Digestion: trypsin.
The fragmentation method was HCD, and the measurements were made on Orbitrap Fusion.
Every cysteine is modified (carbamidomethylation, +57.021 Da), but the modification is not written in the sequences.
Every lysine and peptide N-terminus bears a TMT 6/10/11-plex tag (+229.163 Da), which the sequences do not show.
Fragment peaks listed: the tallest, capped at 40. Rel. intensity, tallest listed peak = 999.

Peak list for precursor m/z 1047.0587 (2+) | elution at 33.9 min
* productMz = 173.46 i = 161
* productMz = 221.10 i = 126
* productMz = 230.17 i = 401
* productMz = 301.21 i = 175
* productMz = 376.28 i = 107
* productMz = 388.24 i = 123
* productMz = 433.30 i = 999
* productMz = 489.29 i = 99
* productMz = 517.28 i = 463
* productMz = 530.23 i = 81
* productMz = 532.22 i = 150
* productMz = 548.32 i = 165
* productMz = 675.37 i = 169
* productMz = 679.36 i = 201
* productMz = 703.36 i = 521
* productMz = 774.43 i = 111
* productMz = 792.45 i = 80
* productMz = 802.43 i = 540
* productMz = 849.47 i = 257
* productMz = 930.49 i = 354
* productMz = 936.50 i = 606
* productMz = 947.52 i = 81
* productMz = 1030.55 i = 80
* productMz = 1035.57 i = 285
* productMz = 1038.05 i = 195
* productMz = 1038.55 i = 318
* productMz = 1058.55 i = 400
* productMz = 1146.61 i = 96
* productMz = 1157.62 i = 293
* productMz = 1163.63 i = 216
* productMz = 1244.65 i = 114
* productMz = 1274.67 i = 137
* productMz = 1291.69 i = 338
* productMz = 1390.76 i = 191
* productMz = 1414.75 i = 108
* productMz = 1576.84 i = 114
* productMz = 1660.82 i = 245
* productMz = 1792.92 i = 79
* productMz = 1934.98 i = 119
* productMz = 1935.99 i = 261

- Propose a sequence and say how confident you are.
  * ASEWVQQVSGLMDGK (0.99)

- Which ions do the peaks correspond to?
  y1+ 376.28, y2+ 433.30, y3+ 548.32, y4+ 679.36, y5+ 792.45, y6+ 849.47, y7+ 936.50, y8+ 1035.57, y9+ 1163.63, y10+ 1291.69, y11+ 1390.76, y12+ 1576.84, y14+ 1792.92, b1+ 301.21, b2+ 388.24, b3+ 517.28, b4+ 703.36, b5+ 802.43, b6+ 930.49, b7+ 1058.55, b8+ 1157.62, b9+ 1244.65, b11+ 1414.75, b13+ 1660.82, y5-H2O+ 774.43, y9-NH3+ 1146.61, y10-NH3+ 1274.67, a3+ 489.29, a4+ 675.37, a7+ 1030.55, p-H2O++ 1038.05, p-NH3++ 1038.55, intact tag 230.17

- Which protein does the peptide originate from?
  Alanine--tRNA ligase, cytoplasmic (AARS1, P49588), residues 916 to 930.

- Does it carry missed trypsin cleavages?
  There are none.